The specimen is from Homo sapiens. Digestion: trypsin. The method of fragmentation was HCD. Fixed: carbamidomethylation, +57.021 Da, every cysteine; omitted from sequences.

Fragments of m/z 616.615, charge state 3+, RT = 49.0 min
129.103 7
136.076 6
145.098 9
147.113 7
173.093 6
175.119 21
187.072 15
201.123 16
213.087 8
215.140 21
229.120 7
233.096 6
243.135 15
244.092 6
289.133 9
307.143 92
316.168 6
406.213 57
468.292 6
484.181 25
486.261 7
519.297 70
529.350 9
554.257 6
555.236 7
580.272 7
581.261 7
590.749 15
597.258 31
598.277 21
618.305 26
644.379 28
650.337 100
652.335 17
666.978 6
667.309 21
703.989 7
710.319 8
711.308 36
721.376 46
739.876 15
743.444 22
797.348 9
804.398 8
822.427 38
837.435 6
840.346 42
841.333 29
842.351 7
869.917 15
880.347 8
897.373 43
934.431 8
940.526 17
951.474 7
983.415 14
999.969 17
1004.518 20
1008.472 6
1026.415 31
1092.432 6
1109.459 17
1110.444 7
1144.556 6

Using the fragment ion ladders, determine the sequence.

The neutral mass calculated from the precursor m/z 616.615 and charge 3+ is 1846.823 Da.

y ions read from the C-terminal end; the starting point is water plus a proton (19.018):
y1 147.113: +128.095 = K
y2 307.143: +160.030 = C(+57.02)
y3 406.213: +99.070 = V
y4 519.297: +113.084 = L/I
y5 650.337: +131.040 = M
y6 721.376: +71.039 = A
y7 822.427: +101.051 = T
y8 951.474: +129.047 = E
MH+ exceeds the last y ion by 896.36, corresponding to an unassigned stretch

Start at 1.007 (a proton) and follow the b series from the N-terminus:
b ion 484.181: +483.174 = an unassigned stretch
b ion 597.258: +113.077 = L/I
b ion 711.308: +114.050 = N
b ion 840.346: +129.038 = E
b ion 897.373: +57.027 = G
b ion 1026.415: +129.042 = E

So far the sequence reads [483.174]LNEGETAMLVCK, with masses in place of the unread parts. L is written for L/I.

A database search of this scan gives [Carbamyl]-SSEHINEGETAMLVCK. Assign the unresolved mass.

The gap of 483.174 is [Carbamyl]-SSEH, calculated 483.171.
The whole peptide comes to 1846.819 Da, against 1846.823 measured.

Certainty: confident
Identified fragments:
y5: 650.337
y2: 307.143
y4: 519.297
y3: 406.213
y6: 721.376
b8: 897.373
b7: 840.346
y7: 822.427
b6: 711.308
b9: 1026.415
b5: 597.258
b4: 484.181
b10-H2O: 1109.459
int. EG: 187.072
b11-H2O(2+): 590.749
int. TA-CO: 145.098
y2-H2O: 289.133
b8-NH3: 880.347
y8-NH3: 934.431
b10-NH3: 1110.444
y8: 951.474
y1: 147.113
y1-H2O: 129.103
b10-H2O(2+): 555.236
int. AML: 316.168
int. TA: 173.093
int. NE: 244.092